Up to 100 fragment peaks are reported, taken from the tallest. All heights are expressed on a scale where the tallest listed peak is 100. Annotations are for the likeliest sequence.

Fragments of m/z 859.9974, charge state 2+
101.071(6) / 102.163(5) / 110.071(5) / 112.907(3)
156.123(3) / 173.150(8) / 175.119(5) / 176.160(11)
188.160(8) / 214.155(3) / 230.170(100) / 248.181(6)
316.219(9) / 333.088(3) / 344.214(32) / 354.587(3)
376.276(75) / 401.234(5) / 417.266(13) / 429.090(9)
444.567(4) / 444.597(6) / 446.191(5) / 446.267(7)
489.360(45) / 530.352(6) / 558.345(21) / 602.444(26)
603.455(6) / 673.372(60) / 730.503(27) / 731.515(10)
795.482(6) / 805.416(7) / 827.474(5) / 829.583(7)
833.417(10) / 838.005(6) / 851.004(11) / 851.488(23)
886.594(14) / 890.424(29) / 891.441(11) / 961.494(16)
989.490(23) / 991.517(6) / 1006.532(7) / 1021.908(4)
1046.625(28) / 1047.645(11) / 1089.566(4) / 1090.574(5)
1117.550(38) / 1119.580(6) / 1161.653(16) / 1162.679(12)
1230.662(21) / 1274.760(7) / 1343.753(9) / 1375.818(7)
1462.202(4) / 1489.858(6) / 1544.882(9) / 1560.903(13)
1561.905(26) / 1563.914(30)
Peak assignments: y1 (376.28), y2 (489.36), y3 (602.44), y4 (730.50), y6 (886.59), y7 (1046.63), y8 (1161.65), b1 (344.21), b3 (558.35), b4 (673.37), b6 (890.42), b7 (989.49), b8 (1117.55), a1 (316.22), a2 (417.27), a3 (530.35), a7 (961.49), parent-NH3++ (851.49), int DC(+57.02)G (333.09), immonium Q (101.07), whole tag (230.17)
Best hit: (+229.16)-NTLDC(+57.02)GVQILK(+229.16), confident, 99%
Chemical formula: C69[13C]8H133N17[15N]2O22S
Cleavages seen: 9 of 10
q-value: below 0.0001
Source protein: Tricarboxylate transport protein, mitochondrial (Slc25a1, P32089)
Location: 258-268
Organism: Rattus norvegicus
Neutral mass: 1717.980 Da
Order not shown by the fragments: T2-L3

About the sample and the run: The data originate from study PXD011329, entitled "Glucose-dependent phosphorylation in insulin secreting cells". The sample under study is from Rattus norvegicus. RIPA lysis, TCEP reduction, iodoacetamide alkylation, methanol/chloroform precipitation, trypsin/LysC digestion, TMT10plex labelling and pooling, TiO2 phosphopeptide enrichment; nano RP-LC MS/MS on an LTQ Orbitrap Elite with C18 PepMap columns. The enzyme used for digestion was trypsin. Acquisition was done on LTQ Orbitrap Elite.